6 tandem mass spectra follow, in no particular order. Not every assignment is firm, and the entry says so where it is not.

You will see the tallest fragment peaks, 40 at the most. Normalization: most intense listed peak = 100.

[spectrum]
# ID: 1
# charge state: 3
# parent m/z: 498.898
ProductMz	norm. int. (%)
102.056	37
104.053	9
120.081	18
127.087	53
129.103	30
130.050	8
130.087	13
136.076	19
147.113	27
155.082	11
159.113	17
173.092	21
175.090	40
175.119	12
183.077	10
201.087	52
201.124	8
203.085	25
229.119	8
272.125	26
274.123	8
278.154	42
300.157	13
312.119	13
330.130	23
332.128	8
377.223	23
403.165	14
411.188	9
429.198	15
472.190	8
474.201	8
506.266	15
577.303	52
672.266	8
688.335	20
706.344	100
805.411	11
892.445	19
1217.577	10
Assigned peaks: 147.113 -> y1+ | 278.154 -> y2+ | 377.223 -> y3+ | 506.266 -> y4+ | 577.303 -> y5+ | 706.344 -> y6+ | 805.411 -> y7+ | 892.445 -> y8+ | 203.085 -> b2+ | 274.123 -> b3+ | 403.165 -> b4+ | 474.201 -> b5+ | 129.103 -> y1-H2O+ | 130.087 -> y1-NH3+ | 688.335 -> y6-H2O+ | 672.266 -> b7-H2O+ | 175.090 -> a2+ | 173.092 -> int(AE-CO) | 183.077 -> int(AE-H2O) | 201.087 -> int(AE) | 201.124 -> int(VE-CO) | 229.119 -> int(VE) | 272.125 -> int(AEA) | 300.157 -> int(VEA) | 312.119 -> int(EAE-H2O) | 330.130 -> int(EAE) | 332.128 -> int(MAE) | 429.198 -> int(VEAE) | 102.056 -> imm E | 104.053 -> imm M
Plausible peptides:
1. AMAEAESVEAEVMK, near certain
Protein: Metacaspase (Tb11.02.0730, Q386I9)
Protein positions: 61-74
Neutral mass: 1493.672 Da

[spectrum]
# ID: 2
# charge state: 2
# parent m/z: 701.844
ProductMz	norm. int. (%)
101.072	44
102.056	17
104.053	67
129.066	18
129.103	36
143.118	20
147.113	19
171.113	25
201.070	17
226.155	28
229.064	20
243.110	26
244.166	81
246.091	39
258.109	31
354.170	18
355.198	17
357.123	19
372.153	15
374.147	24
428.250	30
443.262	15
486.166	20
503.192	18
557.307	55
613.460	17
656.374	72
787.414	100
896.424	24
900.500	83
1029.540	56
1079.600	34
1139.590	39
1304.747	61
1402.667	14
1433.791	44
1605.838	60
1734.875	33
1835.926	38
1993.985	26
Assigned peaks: 147.113 -> y1+ | 244.166 -> y2+ | 443.262 -> y4+ | 557.307 -> y5+ | 656.374 -> y6+ | 787.414 -> y7+ | 900.500 -> y8+ | 1029.540 -> y9+ | 246.091 -> b2+ | 374.147 -> b3+ | 503.192 -> b4+ | 129.103 -> y1-H2O+ | 226.155 -> y2-H2O+ | 355.198 -> y3-NH3+ | 1139.590 -> y10-H2O+ | 229.064 -> b2-NH3+ | 357.123 -> b3-NH3+ | 486.166 -> b4-NH3+ | 243.110 -> int(NQ) | 258.109 -> int(QE) | 372.153 -> int(NQE) | 101.072 -> imm Q | 102.056 -> imm E | 104.053 -> imm M
Plausible peptides:
1. MNQELMVNAQPK, near certain
Protein: Paraflagellar rod component (Tb10.6k15.0810, Q38A18)
Protein positions: 757-768
Neutral mass: 1401.673 Da

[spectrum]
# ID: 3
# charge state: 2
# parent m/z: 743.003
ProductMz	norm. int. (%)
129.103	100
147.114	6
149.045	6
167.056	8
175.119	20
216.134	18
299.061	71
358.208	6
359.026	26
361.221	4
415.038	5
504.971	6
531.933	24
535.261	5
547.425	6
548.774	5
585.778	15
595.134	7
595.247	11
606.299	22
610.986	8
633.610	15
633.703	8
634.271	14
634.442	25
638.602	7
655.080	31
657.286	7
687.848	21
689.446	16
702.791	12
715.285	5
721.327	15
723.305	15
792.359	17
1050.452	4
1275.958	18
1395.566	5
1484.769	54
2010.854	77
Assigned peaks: no ion series assigned
Plausible peptides: no peptide assigned
Neutral mass: 1483.991 Da

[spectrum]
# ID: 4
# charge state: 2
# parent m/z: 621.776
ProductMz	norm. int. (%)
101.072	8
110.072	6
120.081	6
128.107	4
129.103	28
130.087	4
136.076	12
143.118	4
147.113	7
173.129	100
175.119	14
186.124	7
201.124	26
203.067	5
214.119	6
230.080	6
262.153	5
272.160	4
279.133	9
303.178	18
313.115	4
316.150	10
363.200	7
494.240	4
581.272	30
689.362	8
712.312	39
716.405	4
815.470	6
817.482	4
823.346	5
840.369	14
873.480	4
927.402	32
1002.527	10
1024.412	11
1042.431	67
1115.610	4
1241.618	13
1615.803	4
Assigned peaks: no ion series assigned
Plausible peptides: no confident match
Neutral mass: 1241.537 Da

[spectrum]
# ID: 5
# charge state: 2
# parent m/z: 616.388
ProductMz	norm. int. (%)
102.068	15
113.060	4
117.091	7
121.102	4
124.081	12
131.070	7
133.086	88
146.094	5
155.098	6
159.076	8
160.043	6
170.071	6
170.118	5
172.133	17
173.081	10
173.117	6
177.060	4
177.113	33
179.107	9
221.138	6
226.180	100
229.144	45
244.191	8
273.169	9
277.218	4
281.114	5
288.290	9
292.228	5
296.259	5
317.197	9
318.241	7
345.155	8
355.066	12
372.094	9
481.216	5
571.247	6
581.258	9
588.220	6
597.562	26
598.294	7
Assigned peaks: no ion series assigned
Plausible peptides: none found
Neutral mass: 1230.761 Da

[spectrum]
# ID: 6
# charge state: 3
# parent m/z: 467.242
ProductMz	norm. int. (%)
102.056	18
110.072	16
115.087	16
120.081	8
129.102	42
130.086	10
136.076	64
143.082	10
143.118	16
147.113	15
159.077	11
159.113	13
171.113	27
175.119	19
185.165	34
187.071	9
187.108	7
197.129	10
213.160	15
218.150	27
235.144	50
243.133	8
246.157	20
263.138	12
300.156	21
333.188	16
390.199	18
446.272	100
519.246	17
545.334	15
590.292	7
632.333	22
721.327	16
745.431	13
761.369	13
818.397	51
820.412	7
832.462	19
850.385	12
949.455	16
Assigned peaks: 147.113 -> y1+ | 300.156 -> b3+ | 129.102 -> y1-H2O+ | 130.086 -> y1-NH3+ | 110.072 -> imm H
Plausible peptides:
1. TTPGTSGTAKHDVK, long shot
2. KENFTM(+15.99)SERLK via the M+1 peak, long shot
The fragments do not clearly separate these candidates.
Neutral mass: 1398.704 Da

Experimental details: Derived from Trypanosoma brucei. Cleaved with trypsin. Data were collected on Q Exactive. Fragment m/z values are singly charged equivalents where a charge could be assigned, and as recorded otherwise.